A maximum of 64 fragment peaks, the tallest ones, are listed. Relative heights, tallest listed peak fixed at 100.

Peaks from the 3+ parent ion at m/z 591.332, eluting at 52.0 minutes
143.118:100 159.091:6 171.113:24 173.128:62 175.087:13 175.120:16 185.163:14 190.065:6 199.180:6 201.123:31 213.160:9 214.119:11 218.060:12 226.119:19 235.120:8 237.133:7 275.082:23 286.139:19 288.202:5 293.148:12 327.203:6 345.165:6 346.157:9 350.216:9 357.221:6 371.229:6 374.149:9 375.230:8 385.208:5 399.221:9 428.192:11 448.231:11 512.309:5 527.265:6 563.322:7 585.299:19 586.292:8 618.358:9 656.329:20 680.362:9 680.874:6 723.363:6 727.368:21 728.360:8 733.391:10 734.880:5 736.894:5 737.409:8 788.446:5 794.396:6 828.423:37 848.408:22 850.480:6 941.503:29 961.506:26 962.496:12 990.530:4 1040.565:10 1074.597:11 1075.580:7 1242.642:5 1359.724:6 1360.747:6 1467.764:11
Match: TVVLGDLLIDDKDTVR (confidence 0.99)
Modified residues: none; Calculated mass: 1770.9727 Da; Bonds covered: 10 of 15; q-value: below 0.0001; Precursor neutral mass: 1770.974 Da
Assigned peaks: 173.128 [a2], 201.123 [b2], 961.506 [y8], 848.408 [y7], 286.139 [internal-LGD], 175.120 [y1], 1074.597 [y9], 733.391 [y6], 618.358 [y5], 680.362 [y12 2+], 375.230 [y3], 357.221 [y3-H2O], 1359.724 [y12], 385.208 [internal-VLGD], 736.894 [y13 2+]

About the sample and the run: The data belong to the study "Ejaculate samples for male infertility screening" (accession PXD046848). The sample material stems from Homo sapiens. Experimental condition: material: spermatozoa; clinical group: healthy normozoospermic fertile. Digestion was done with trypsin. Measured on Q Exactive HF.